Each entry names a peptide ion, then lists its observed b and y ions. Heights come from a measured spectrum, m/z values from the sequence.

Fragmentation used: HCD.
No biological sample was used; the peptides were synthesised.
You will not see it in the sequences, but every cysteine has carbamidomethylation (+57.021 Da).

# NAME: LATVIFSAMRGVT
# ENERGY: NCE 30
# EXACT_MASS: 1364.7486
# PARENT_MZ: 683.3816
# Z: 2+
#,mz,INTENSITY,Ion
1,120.066,0.03,y1
2,185.128,0.21,b2
3,286.176,0.29,b3
4,385.245,0.23,b4
5,432.257,0.05,y4
6,498.329,0.06,b5
7,563.297,0.09,y5
8,634.334,0.15,y6
9,721.366,0.46,y7
10,868.435,1.00,y8
11,981.519,0.66,y9
12,1080.587,0.13,y10
13,1090.608,0.03,b10
14,1147.629,0.04,b11
15,1181.635,0.12,y11
16,1246.698,0.01,b12
17,1252.672,0.03,y12
//

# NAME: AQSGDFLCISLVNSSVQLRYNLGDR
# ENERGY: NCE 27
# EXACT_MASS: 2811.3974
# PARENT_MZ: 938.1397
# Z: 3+
#,mz,INTENSITY,Ion
1,175.119,0.10,y1
2,200.103,0.38,b2
3,287.135,0.08,b3
4,447.233,0.01,y7²⁺
5,459.183,0.06,b5
6,606.252,0.06,b6
7,704.371,0.04,y12²⁺
8,719.336,0.08,b7
9,761.392,0.19,y13²⁺
10,810.926,0.14,y14²⁺
11,867.468,0.14,y15²⁺
12,879.367,0.02,b8
13,910.984,0.67,y16²⁺
14,967.526,0.41,y17²⁺
15,992.451,0.04,b9
16,1038.531,0.04,b19²⁺
17,1047.542,1.00,y18²⁺
18,1104.084,0.51,y19²⁺
19,1177.618,0.38,y20²⁺
20,1235.131,0.12,y21²⁺
21,1263.642,0.26,y22²⁺
22,1307.158,0.88,y23²⁺
//

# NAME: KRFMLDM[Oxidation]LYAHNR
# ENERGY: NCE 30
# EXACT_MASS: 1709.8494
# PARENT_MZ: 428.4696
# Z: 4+
#,mz,INTENSITY,Ion
1,175.119,0.24,y1
2,213.614,0.24,y3²⁺
3,216.640,0.02,b3²⁺
4,249.133,0.18,y4²⁺
5,282.160,0.05,b4²⁺
6,285.203,0.02,b2
7,289.162,0.35,y2
8,313.491,0.03,b7³⁺
9,330.664,0.21,y5²⁺
10,338.702,0.05,b5²⁺
11,345.827,0.03,y8³⁺
12,383.522,0.04,y9³⁺
13,387.206,0.25,y6²⁺
14,396.215,0.24,b6²⁺
15,426.221,0.70,y3
16,460.724,0.23,y7²⁺
17,469.733,0.23,b7²⁺
18,497.258,1.00,y4
19,518.237,0.38,y8²⁺
20,526.275,0.17,b8²⁺
21,563.312,0.09,b4
22,574.779,0.16,y9²⁺
23,607.807,0.03,b9²⁺
24,660.321,0.55,y5
25,676.396,0.05,b5
26,773.405,0.21,y6
27,791.423,0.03,b6
28,938.459,0.03,b7
//

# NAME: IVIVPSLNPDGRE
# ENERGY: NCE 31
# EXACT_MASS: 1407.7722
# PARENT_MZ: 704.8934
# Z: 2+
#,mz,INTENSITY,Ion
1,148.060,0.02,y1
2,213.160,0.55,b2
3,326.244,0.54,b3
4,361.183,0.08,y3
5,425.312,0.07,b4
6,492.741,0.28,y9²⁺
7,542.275,0.07,y10²⁺
8,573.263,0.08,y5
9,687.306,0.05,y6
10,800.390,0.03,y7
11,887.422,0.04,y8
12,984.474,1.00,y9
13,1083.543,0.10,y10
14,1196.627,0.10,y11
//

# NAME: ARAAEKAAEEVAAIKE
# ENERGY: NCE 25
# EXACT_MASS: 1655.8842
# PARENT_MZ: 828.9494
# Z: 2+
#,mz,INTENSITY,Ion
1,228.146,0.03,b2
2,276.155,0.71,y2
3,370.220,0.03,b4
4,389.239,0.21,y3
5,460.277,0.14,y4
6,499.262,0.11,b5
7,514.262,0.04,b10²⁺
8,531.314,0.13,y5
9,563.796,0.11,b11²⁺
10,599.315,0.24,b12²⁺
11,627.357,0.06,b6
12,630.382,0.07,y6
13,634.833,0.99,b13²⁺
14,691.375,1.00,b14²⁺
15,698.394,0.05,b7
16,755.423,0.85,b15²⁺
17,759.425,0.04,y7
18,769.432,0.07,b8
19,888.467,0.02,y8
20,898.474,0.09,b9
21,959.504,0.03,y9
22,1027.517,0.11,b10
23,1030.542,0.02,y10
24,1126.585,0.11,b11
25,1158.636,0.04,y11
26,1197.622,0.14,b12
27,1268.659,0.21,b13
28,1381.743,0.38,b14
29,1429.753,0.03,y14
//